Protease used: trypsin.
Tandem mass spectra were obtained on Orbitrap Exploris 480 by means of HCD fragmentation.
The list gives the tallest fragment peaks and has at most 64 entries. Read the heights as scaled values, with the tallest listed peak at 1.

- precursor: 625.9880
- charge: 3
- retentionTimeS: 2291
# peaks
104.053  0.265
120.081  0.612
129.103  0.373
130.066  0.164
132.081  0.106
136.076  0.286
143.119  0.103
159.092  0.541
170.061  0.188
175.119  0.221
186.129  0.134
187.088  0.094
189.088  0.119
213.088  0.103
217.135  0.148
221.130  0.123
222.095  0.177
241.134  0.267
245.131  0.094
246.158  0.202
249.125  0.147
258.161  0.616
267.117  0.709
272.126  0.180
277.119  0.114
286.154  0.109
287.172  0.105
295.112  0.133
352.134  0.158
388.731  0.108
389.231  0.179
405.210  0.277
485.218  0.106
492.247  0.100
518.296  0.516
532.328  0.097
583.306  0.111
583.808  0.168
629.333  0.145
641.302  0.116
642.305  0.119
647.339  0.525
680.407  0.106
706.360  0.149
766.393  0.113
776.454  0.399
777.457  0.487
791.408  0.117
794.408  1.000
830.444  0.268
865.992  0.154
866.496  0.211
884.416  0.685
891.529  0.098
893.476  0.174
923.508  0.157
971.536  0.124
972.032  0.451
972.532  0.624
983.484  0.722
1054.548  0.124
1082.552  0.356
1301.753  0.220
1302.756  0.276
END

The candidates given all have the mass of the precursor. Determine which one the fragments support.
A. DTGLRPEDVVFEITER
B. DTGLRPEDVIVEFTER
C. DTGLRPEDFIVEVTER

A, peptide DTGLRPEDVVFEITER.

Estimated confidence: very strong, 99%
Assigned peaks:
m/z 120.081: Imm-F
m/z 175.119: y1
m/z 189.088: a2
m/z 286.154: y2-H2O
m/z 405.210: y3
m/z 492.247: b9^2
m/z 518.296: y4
m/z 629.333: y5-H2O
m/z 647.339: y5
m/z 794.408: y6
m/z 830.444: y14^2
m/z 884.416: b8
m/z 893.476: y7
m/z 983.484: b9
m/z 1082.552: b10